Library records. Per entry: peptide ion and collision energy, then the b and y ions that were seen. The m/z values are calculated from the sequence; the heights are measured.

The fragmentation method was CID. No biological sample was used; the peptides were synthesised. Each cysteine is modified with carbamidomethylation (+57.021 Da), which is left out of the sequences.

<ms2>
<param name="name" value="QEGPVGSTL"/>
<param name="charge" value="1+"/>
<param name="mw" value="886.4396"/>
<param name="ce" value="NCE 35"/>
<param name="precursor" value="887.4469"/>
<peaks>
<ion mass="377.203" int="20" annotation="y4"/>
<ion mass="476.271" int="133" annotation="y5"/>
<ion mass="511.251" int="184" annotation="b5"/>
<ion mass="568.273" int="71" annotation="b6"/>
<ion mass="573.324" int="316" annotation="y6"/>
<ion mass="630.346" int="1000" annotation="y7"/>
<ion mass="655.305" int="153" annotation="b7"/>
<ion mass="756.352" int="214" annotation="b8"/>
<ion mass="759.388" int="31" annotation="y8"/>
</peaks>
</ms2>

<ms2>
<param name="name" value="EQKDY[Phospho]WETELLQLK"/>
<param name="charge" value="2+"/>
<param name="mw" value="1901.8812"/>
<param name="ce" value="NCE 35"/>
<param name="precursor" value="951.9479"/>
<peaks>
<ion mass="386.203" int="20" annotation="b3"/>
<ion mass="388.255" int="280" annotation="y3"/>
<ion mass="487.282" int="30" annotation="y8++"/>
<ion mass="501.340" int="470" annotation="y4"/>
<ion mass="530.195" int="10" annotation="b7++"/>
<ion mass="614.424" int="460" annotation="y5"/>
<ion mass="645.240" int="340" annotation="b9++"/>
<ion mass="701.782" int="50" annotation="b10++"/>
<ion mass="743.466" int="270" annotation="y6"/>
<ion mass="744.260" int="80" annotation="b5"/>
<ion mass="758.324" int="100" annotation="b11++"/>
<ion mass="822.353" int="120" annotation="b12++"/>
<ion mass="823.397" int="1000" annotation="y12++"/>
<ion mass="844.514" int="580" annotation="y7"/>
<ion mass="878.895" int="640" annotation="b13++"/>
<ion mass="887.427" int="350" annotation="y13++"/>
<ion mass="930.339" int="520" annotation="b6"/>
<ion mass="973.556" int="280" annotation="y8"/>
<ion mass="1059.382" int="80" annotation="b7"/>
<ion mass="1159.636" int="360" annotation="y9"/>
<ion mass="1160.430" int="230" annotation="b8"/>
<ion mass="1289.472" int="70" annotation="b9"/>
<ion mass="1402.665" int="250" annotation="y10"/>
<ion mass="1515.640" int="120" annotation="b11"/>
<ion mass="1517.692" int="280" annotation="y11"/>
<ion mass="1645.787" int="30" annotation="y12"/>
<ion mass="1756.783" int="40" annotation="b13"/>
</peaks>
</ms2>

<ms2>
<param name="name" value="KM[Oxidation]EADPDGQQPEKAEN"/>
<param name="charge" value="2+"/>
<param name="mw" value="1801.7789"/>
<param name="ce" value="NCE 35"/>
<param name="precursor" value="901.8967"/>
<peaks>
<ion mass="405.180" int="10" annotation="b3"/>
<ion mass="461.235" int="51" annotation="y4"/>
<ion mass="476.217" int="10" annotation="b4"/>
<ion mass="591.244" int="714" annotation="b5"/>
<ion mass="607.261" int="10" annotation="b11++"/>
<ion mass="687.331" int="184" annotation="y6"/>
<ion mass="688.297" int="41" annotation="b6"/>
<ion mass="735.830" int="31" annotation="b13++"/>
<ion mass="771.349" int="112" annotation="b14++"/>
<ion mass="803.324" int="337" annotation="b7"/>
<ion mass="815.389" int="31" annotation="y7"/>
<ion mass="835.870" int="255" annotation="b15++"/>
<ion mass="837.849" int="92" annotation="y15++"/>
<ion mass="860.345" int="41" annotation="b8"/>
<ion mass="988.404" int="51" annotation="b9"/>
<ion mass="1000.469" int="367" annotation="y9"/>
<ion mass="1116.463" int="204" annotation="b10"/>
<ion mass="1212.549" int="1000" annotation="y11"/>
<ion mass="1213.515" int="388" annotation="b11"/>
<ion mass="1327.576" int="20" annotation="y12"/>
<ion mass="1342.558" int="31" annotation="b12"/>
<ion mass="1398.613" int="31" annotation="y13"/>
<ion mass="1527.656" int="20" annotation="y14"/>
<ion mass="1674.691" int="10" annotation="y15"/>
</peaks>
</ms2>

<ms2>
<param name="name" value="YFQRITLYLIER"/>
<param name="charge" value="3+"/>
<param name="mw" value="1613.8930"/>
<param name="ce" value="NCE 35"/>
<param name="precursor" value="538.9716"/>
<peaks>
<ion mass="175.119" int="60" annotation="y1"/>
<ion mass="265.668" int="50" annotation="y4++"/>
<ion mass="298.153" int="40" annotation="b4++"/>
<ion mass="304.162" int="170" annotation="y2"/>
<ion mass="311.139" int="90" annotation="b2"/>
<ion mass="347.200" int="240" annotation="y5++"/>
<ion mass="354.695" int="70" annotation="b5++"/>
<ion mass="403.742" int="110" annotation="y6++"/>
<ion mass="405.219" int="240" annotation="b6++"/>
<ion mass="417.246" int="870" annotation="y3"/>
<ion mass="439.198" int="100" annotation="b3"/>
<ion mass="454.266" int="80" annotation="y7++"/>
<ion mass="461.761" int="230" annotation="b7++"/>
<ion mass="510.808" int="210" annotation="y8++"/>
<ion mass="530.330" int="1000" annotation="y4"/>
<ion mass="543.293" int="100" annotation="b8++"/>
<ion mass="588.859" int="90" annotation="y9++"/>
<ion mass="595.299" int="70" annotation="b4"/>
<ion mass="599.835" int="290" annotation="b9++"/>
<ion mass="652.888" int="470" annotation="y10++"/>
<ion mass="656.377" int="140" annotation="b10++"/>
<ion mass="693.393" int="710" annotation="y5"/>
<ion mass="708.383" int="90" annotation="b5"/>
<ion mass="720.898" int="60" annotation="b11++"/>
<ion mass="726.422" int="80" annotation="y11++"/>
<ion mass="806.477" int="190" annotation="y6"/>
<ion mass="809.430" int="130" annotation="b6"/>
<ion mass="907.525" int="40" annotation="y7"/>
<ion mass="922.515" int="220" annotation="b7"/>
<ion mass="1085.578" int="90" annotation="b8"/>
<ion mass="1198.662" int="20" annotation="b9"/>
</peaks>
</ms2>

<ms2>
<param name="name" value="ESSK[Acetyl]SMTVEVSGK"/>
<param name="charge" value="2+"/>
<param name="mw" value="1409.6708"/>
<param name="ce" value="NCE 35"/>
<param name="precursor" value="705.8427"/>
<peaks>
<ion mass="204.134" int="40" annotation="y2"/>
<ion mass="291.166" int="470" annotation="y3"/>
<ion mass="390.235" int="220" annotation="y4"/>
<ion mass="474.219" int="50" annotation="b4"/>
<ion mass="519.277" int="690" annotation="y5"/>
<ion mass="554.289" int="120" annotation="y10++"/>
<ion mass="561.251" int="40" annotation="b5"/>
<ion mass="597.805" int="330" annotation="y11++"/>
<ion mass="618.346" int="260" annotation="y6"/>
<ion mass="632.790" int="80" annotation="b12++"/>
<ion mass="641.321" int="760" annotation="y12++"/>
<ion mass="692.292" int="30" annotation="b6"/>
<ion mass="719.393" int="630" annotation="y7"/>
<ion mass="793.340" int="20" annotation="b7"/>
<ion mass="850.434" int="460" annotation="y8"/>
<ion mass="892.408" int="60" annotation="b8"/>
<ion mass="937.466" int="1000" annotation="y9"/>
<ion mass="1021.451" int="40" annotation="b9"/>
<ion mass="1107.571" int="50" annotation="y10"/>
<ion mass="1120.519" int="90" annotation="b10"/>
<ion mass="1194.604" int="40" annotation="y11"/>
<ion mass="1207.551" int="30" annotation="b11"/>
<ion mass="1264.573" int="40" annotation="b12"/>
<ion mass="1281.635" int="50" annotation="y12"/>
</peaks>
</ms2>

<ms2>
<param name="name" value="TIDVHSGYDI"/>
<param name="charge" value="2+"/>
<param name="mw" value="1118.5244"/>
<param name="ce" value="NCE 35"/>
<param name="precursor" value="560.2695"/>
<peaks>
<ion mass="215.139" int="210" annotation="b2"/>
<ion mass="247.129" int="100" annotation="y2"/>
<ion mass="330.166" int="50" annotation="b3"/>
<ion mass="395.690" int="10" annotation="y7++"/>
<ion mass="410.192" int="30" annotation="y3"/>
<ion mass="429.234" int="230" annotation="b4"/>
<ion mass="437.209" int="10" annotation="b8++"/>
<ion mass="453.204" int="20" annotation="y8++"/>
<ion mass="467.214" int="20" annotation="y4"/>
<ion mass="494.722" int="460" annotation="b9++"/>
<ion mass="509.746" int="30" annotation="y9++"/>
<ion mass="554.246" int="10" annotation="y5"/>
<ion mass="653.325" int="10" annotation="b6"/>
<ion mass="691.305" int="70" annotation="y6"/>
<ion mass="710.347" int="40" annotation="b7"/>
<ion mass="790.373" int="70" annotation="y7"/>
<ion mass="873.410" int="190" annotation="b8"/>
<ion mass="905.400" int="1000" annotation="y8"/>
<ion mass="988.437" int="210" annotation="b9"/>
</peaks>
</ms2>

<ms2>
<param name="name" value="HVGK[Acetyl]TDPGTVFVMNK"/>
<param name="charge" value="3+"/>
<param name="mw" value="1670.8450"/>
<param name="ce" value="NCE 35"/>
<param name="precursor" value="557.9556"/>
<peaks>
<ion mass="232.634" int="30" annotation="b4++"/>
<ion mass="237.135" int="40" annotation="b2"/>
<ion mass="246.136" int="10" annotation="y4++"/>
<ion mass="261.156" int="70" annotation="y2"/>
<ion mass="283.158" int="50" annotation="b5++"/>
<ion mass="294.156" int="10" annotation="b3"/>
<ion mass="319.670" int="30" annotation="y5++"/>
<ion mass="340.672" int="310" annotation="b6++"/>
<ion mass="369.204" int="170" annotation="y6++"/>
<ion mass="389.198" int="30" annotation="b7++"/>
<ion mass="392.196" int="130" annotation="y3"/>
<ion mass="417.709" int="90" annotation="b8++"/>
<ion mass="419.728" int="30" annotation="y7++"/>
<ion mass="448.239" int="30" annotation="y8++"/>
<ion mass="464.262" int="150" annotation="b4"/>
<ion mass="468.233" int="500" annotation="b9++"/>
<ion mass="491.265" int="160" annotation="y4"/>
<ion mass="496.765" int="290" annotation="y9++"/>
<ion mass="517.767" int="230" annotation="b10++"/>
<ion mass="565.309" int="40" annotation="b5"/>
<ion mass="591.301" int="180" annotation="b11++"/>
<ion mass="604.803" int="20" annotation="y11++"/>
<ion mass="638.333" int="440" annotation="y5"/>
<ion mass="640.835" int="250" annotation="b12++"/>
<ion mass="680.336" int="1000" annotation="b6"/>
<ion mass="689.855" int="10" annotation="y12++"/>
<ion mass="706.356" int="120" annotation="b13++"/>
<ion mass="718.366" int="150" annotation="y13++"/>
<ion mass="737.401" int="170" annotation="y6"/>
<ion mass="763.377" int="110" annotation="b14++"/>
<ion mass="767.900" int="10" annotation="y14++"/>
<ion mass="834.410" int="30" annotation="b8"/>
<ion mass="838.449" int="20" annotation="y7"/>
<ion mass="895.471" int="10" annotation="y8"/>
<ion mass="935.458" int="70" annotation="b9"/>
<ion mass="992.523" int="70" annotation="y9"/>
<ion mass="1034.526" int="20" annotation="b10"/>
</peaks>
</ms2>

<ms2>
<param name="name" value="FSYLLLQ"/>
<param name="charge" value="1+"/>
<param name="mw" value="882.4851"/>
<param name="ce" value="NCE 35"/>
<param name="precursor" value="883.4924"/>
<peaks>
<ion mass="373.245" int="30" annotation="y3"/>
<ion mass="398.171" int="10" annotation="b3"/>
<ion mass="486.329" int="20" annotation="y4"/>
<ion mass="511.255" int="60" annotation="b4"/>
<ion mass="624.339" int="380" annotation="b5"/>
<ion mass="649.392" int="60" annotation="y5"/>
<ion mass="736.424" int="50" annotation="y6"/>
<ion mass="737.423" int="1000" annotation="b6"/>
</peaks>
</ms2>

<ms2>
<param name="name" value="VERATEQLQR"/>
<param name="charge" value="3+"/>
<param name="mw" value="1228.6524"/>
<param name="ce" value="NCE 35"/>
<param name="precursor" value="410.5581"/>
<peaks>
<ion mass="175.119" int="250" annotation="y1"/>
<ion mass="208.634" int="75" annotation="y3++"/>
<ion mass="229.118" int="325" annotation="b2"/>
<ion mass="272.664" int="300" annotation="y4++"/>
<ion mass="279.156" int="175" annotation="b5++"/>
<ion mass="303.178" int="900" annotation="y2"/>
<ion mass="337.185" int="75" annotation="y5++"/>
<ion mass="343.677" int="825" annotation="b6++"/>
<ion mass="385.219" int="200" annotation="b3"/>
<ion mass="387.709" int="150" annotation="y6++"/>
<ion mass="416.262" int="900" annotation="y3"/>
<ion mass="456.257" int="125" annotation="b4"/>
<ion mass="464.248" int="375" annotation="b8++"/>
<ion mass="501.278" int="600" annotation="y8++"/>
<ion mass="528.278" int="150" annotation="b9++"/>
<ion mass="544.320" int="900" annotation="y4"/>
<ion mass="557.304" int="775" annotation="b5"/>
<ion mass="565.799" int="1000" annotation="y9++"/>
<ion mass="673.363" int="100" annotation="y5"/>
<ion mass="686.347" int="350" annotation="b6"/>
<ion mass="814.405" int="150" annotation="b7"/>
</peaks>
</ms2>

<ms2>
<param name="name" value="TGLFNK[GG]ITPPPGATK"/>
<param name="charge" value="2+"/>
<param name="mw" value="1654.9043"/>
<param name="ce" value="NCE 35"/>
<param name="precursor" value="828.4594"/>
<peaks>
<ion mass="272.160" int="10" annotation="b3"/>
<ion mass="319.198" int="10" annotation="y3"/>
<ion mass="376.219" int="10" annotation="y4"/>
<ion mass="473.272" int="40" annotation="y5"/>
<ion mass="533.272" int="30" annotation="b5"/>
<ion mass="543.801" int="20" annotation="b9++"/>
<ion mass="570.325" int="100" annotation="y6"/>
<ion mass="619.349" int="30" annotation="y11++"/>
<ion mass="667.377" int="1000" annotation="y7"/>
<ion mass="669.364" int="10" annotation="b12++"/>
<ion mass="692.883" int="70" annotation="y12++"/>
<ion mass="704.883" int="10" annotation="b13++"/>
<ion mass="749.425" int="50" annotation="y13++"/>
<ion mass="755.407" int="20" annotation="b14++"/>
<ion mass="768.425" int="460" annotation="y8"/>
<ion mass="775.410" int="140" annotation="b6"/>
<ion mass="777.936" int="30" annotation="y14++"/>
<ion mass="881.509" int="190" annotation="y9"/>
<ion mass="888.494" int="200" annotation="b7"/>
<ion mass="989.541" int="530" annotation="b8"/>
<ion mass="1086.594" int="30" annotation="b9"/>
<ion mass="1123.647" int="60" annotation="y10"/>
<ion mass="1183.647" int="30" annotation="b10"/>
<ion mass="1237.690" int="50" annotation="y11"/>
<ion mass="1408.758" int="30" annotation="b13"/>
<ion mass="1509.806" int="20" annotation="b14"/>
</peaks>
</ms2>

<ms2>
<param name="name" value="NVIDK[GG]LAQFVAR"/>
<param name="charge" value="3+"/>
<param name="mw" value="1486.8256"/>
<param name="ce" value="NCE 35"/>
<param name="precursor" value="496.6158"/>
<peaks>
<ion mass="175.119" int="10" annotation="y1"/>
<ion mass="214.119" int="140" annotation="b2"/>
<ion mass="246.156" int="30" annotation="y2"/>
<ion mass="310.679" int="20" annotation="y5++"/>
<ion mass="327.203" int="40" annotation="b3"/>
<ion mass="345.224" int="60" annotation="y3"/>
<ion mass="346.198" int="40" annotation="y6++"/>
<ion mass="399.229" int="10" annotation="b6++"/>
<ion mass="402.740" int="10" annotation="y7++"/>
<ion mass="434.748" int="40" annotation="b7++"/>
<ion mass="442.230" int="10" annotation="b4"/>
<ion mass="492.293" int="60" annotation="y4"/>
<ion mass="523.809" int="30" annotation="y8++"/>
<ion mass="572.311" int="40" annotation="b9++"/>
<ion mass="581.322" int="120" annotation="y9++"/>
<ion mass="620.352" int="80" annotation="y5"/>
<ion mass="621.846" int="30" annotation="b10++"/>
<ion mass="637.864" int="1000" annotation="y10++"/>
<ion mass="684.367" int="10" annotation="b5"/>
<ion mass="687.399" int="20" annotation="y11++"/>
<ion mass="691.389" int="20" annotation="y6"/>
<ion mass="797.452" int="20" annotation="b6"/>
<ion mass="868.489" int="10" annotation="b7"/>
</peaks>
</ms2>

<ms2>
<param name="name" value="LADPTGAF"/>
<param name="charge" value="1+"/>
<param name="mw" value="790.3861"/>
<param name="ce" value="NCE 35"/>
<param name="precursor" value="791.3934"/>
<peaks>
<ion mass="492.245" int="360" annotation="y5"/>
<ion mass="498.256" int="30" annotation="b5"/>
<ion mass="555.277" int="100" annotation="b6"/>
<ion mass="607.272" int="200" annotation="y6"/>
<ion mass="626.314" int="1000" annotation="b7"/>
</peaks>
</ms2>

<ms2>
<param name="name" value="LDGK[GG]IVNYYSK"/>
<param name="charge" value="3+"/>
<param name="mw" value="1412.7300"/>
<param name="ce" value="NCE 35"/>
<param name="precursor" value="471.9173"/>
<peaks>
<ion mass="147.113" int="20" annotation="y1"/>
<ion mass="199.108" int="20" annotation="y3++"/>
<ion mass="229.118" int="230" annotation="b2"/>
<ion mass="234.145" int="40" annotation="y2"/>
<ion mass="264.642" int="30" annotation="b4++"/>
<ion mass="280.639" int="20" annotation="y4++"/>
<ion mass="286.140" int="20" annotation="b3"/>
<ion mass="321.184" int="110" annotation="b5++"/>
<ion mass="337.661" int="130" annotation="y5++"/>
<ion mass="370.719" int="510" annotation="b6++"/>
<ion mass="387.195" int="310" annotation="y6++"/>
<ion mass="397.208" int="230" annotation="y3"/>
<ion mass="427.740" int="120" annotation="b7++"/>
<ion mass="443.737" int="90" annotation="y7++"/>
<ion mass="509.272" int="50" annotation="b8++"/>
<ion mass="528.278" int="130" annotation="b4"/>
<ion mass="560.271" int="330" annotation="y4"/>
<ion mass="564.806" int="50" annotation="y8++"/>
<ion mass="590.803" int="20" annotation="b9++"/>
<ion mass="593.317" int="640" annotation="y9++"/>
<ion mass="634.320" int="30" annotation="b10++"/>
<ion mass="641.362" int="340" annotation="b5"/>
<ion mass="650.830" int="650" annotation="y10++"/>
<ion mass="674.314" int="1000" annotation="y5"/>
<ion mass="740.430" int="100" annotation="b6"/>
<ion mass="773.383" int="200" annotation="y6"/>
<ion mass="854.473" int="10" annotation="b7"/>
<ion mass="886.467" int="40" annotation="y7"/>
</peaks>
</ms2>